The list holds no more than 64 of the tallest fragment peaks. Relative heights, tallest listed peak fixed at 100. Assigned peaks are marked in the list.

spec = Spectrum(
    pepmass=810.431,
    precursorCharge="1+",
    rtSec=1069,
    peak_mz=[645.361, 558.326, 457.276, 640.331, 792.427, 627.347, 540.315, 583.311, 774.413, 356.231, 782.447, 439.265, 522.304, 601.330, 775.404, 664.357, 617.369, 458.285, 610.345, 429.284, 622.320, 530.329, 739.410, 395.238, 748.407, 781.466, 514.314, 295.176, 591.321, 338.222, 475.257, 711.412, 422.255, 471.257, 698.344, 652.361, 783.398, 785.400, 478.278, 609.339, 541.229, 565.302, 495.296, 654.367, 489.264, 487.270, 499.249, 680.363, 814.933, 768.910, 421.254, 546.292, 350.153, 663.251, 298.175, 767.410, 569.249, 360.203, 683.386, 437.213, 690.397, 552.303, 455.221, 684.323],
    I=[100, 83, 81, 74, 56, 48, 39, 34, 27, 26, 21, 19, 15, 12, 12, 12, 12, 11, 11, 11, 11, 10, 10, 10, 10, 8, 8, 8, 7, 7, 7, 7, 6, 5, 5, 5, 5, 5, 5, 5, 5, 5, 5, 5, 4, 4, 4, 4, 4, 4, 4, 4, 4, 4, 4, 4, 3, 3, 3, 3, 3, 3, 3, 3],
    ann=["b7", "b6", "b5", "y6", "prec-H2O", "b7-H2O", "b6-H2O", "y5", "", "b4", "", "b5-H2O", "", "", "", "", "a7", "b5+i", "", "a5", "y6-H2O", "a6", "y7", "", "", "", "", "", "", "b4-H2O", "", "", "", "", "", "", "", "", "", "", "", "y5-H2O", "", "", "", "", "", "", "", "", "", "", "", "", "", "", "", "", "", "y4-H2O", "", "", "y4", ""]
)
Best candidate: AVGKTTSF, probability 0.90
Modifications: none; Monoisotopic mass: 809.4283 Da; Explained intensity: 68%; Bonds covered: 7 of 7; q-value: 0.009; Source protein: Mucin-20 (MUC20, Q8N307); Protein positions: 559-566; Species: Homo sapiens

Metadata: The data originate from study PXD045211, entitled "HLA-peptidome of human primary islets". Taxonomy: Homo sapiens. Recorded for this sample: material: pancreatic islets; clinical group: non-diabetic donor; treatment: none (untreated); extract: HLA class I-bound peptides (W6/32 immunoprecipitation). The peptides were not produced by a protease digestion step. Data were collected on timsTOF SCP.